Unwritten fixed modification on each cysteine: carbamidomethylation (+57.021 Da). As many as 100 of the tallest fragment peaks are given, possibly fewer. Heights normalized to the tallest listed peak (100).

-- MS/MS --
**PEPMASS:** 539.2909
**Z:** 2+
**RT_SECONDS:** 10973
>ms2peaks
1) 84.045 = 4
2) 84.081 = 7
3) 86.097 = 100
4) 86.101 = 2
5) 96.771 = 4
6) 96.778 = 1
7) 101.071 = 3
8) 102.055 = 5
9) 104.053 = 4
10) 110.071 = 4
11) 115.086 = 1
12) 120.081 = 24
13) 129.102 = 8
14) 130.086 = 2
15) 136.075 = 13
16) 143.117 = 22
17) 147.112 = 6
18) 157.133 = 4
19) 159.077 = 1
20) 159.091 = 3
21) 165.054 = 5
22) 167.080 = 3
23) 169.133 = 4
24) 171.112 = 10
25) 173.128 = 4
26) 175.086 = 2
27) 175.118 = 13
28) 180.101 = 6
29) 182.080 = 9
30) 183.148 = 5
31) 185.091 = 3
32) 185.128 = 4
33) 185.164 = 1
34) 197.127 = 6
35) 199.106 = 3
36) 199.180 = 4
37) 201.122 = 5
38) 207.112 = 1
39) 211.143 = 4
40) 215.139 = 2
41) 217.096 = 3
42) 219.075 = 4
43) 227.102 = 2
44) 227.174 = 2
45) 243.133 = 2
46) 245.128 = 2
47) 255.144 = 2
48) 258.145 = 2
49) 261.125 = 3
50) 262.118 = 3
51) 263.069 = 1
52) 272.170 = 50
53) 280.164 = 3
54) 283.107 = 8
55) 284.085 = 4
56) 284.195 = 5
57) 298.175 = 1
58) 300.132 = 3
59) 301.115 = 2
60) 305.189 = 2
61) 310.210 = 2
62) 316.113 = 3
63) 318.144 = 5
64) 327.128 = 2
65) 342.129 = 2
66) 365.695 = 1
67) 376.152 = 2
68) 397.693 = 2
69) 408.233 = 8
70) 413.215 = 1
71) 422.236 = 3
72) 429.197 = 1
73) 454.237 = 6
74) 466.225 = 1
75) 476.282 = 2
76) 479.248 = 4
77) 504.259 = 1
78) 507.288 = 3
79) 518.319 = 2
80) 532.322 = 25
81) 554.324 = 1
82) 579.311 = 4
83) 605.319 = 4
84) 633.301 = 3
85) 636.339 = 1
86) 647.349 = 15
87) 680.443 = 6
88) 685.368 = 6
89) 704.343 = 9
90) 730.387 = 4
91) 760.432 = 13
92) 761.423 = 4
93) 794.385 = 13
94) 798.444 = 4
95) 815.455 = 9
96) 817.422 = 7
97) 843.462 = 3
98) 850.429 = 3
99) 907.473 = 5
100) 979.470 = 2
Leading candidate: GLLM(ox)DPLFR
Posterior probability: 0.99
Alternatives: -
PTMs: oxidation on M4
Calculated monoisotopic mass: 1076.5689 Da
Precursor mass error: -1.5 ppm
Matched intensity: 43%
Bond coverage: 5 of 8
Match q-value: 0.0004
Measured neutral mass: 1076.567 Da
Order not shown by the fragments: G1-L2, P6-F8
Peak annotations: 175.118 is y1, 532.322 is y4, 647.349 is y5, 794.385 is y6, 397.693 is y6++, 907.473 is y7, 454.237 is y7++, 171.112 is b2, 284.195 is b3, 730.387 is y6-CH4SO, 365.695 is y6-CH4SO++, 422.236 is y7-CH4SO++, 413.215 is b4-H2O, 579.311 is b6-CH4SO, 143.117 is a2, 507.288 is precursor-CH4SO++, 376.152 is LM(ox)D internal, 86.097 is immonium L/I, 104.053 is immonium M, 120.081 is immonium F

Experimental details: Conditions of this sample: organism: Synechococcus; treatment: cyanophage infection. Digested with trypsin. MS2 spectra: HCD, acquired on Q Exactive.